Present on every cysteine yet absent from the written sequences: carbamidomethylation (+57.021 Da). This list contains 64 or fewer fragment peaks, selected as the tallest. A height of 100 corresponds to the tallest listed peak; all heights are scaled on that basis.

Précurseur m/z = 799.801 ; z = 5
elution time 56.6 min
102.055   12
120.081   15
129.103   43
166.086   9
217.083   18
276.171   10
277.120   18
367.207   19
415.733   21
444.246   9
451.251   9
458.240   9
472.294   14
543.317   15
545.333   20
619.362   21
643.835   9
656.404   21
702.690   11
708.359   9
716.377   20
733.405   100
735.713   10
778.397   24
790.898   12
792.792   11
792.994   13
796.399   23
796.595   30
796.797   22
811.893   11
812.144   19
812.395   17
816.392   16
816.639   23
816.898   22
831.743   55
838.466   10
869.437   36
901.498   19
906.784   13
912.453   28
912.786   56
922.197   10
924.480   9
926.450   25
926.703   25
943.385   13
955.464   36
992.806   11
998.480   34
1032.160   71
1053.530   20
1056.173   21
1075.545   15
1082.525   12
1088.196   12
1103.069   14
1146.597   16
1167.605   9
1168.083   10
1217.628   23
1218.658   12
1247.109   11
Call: KFPVFNPATEEELCQVEEGDKEDVDKAVKAARQAF
Est. probability: 0.90
Competing matches: none in contention
Modified residues: only the fixed ones; Monoisotopic mass: 3993.9418 Da; Matched intensity: 62%; From protein: Aldehyde dehydrogenase 1A1 (ALDH1A1, P00352); Protein's organism: Homo sapiens; Observed mass: 3993.969 Da; Residues the ladder does not order: K1-F2, P3-V4, G19-D20, K21-D25, K26-A34
Marked peaks: 166.086: y1+ +F | 545.333: y10++ | 838.466: y15++ | 924.480: y17++ +GD | 1053.530: y19++ +EE | 702.690: y19+++ | 1103.069: y20++ +V | 735.713: y20+++ | 778.397: y21+++ +Q | 1247.109: y22++ +C | 831.743: y22+++ | 869.437: y23+++ +L | 912.453: y24+++ +E | 955.464: y25+++ +E | 998.480: y26+++ +E | 1032.160: y27+++ +T | 1088.196: y29+++ +PA | 276.171: b2+ +KF | 472.294: b4+ +PV | 619.362: b5+ +F | 733.405: b6+ +N | 367.207: b6++ | 415.733: b7++ +P | 901.498: b8+ +A | 451.251: b8++ | 716.377: b6-NH3+ | 796.399: parent-NH3^5 | 458.240: PVFN internal | 102.055: Imm-E | 120.081: Imm-F | 796.595: parent-NH3^5 13C | 796.797: parent-NH3^5 13C2 | 912.786: y24+++ 13C

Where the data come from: The sample material stems from Homo sapiens. Fragmentation: HCD.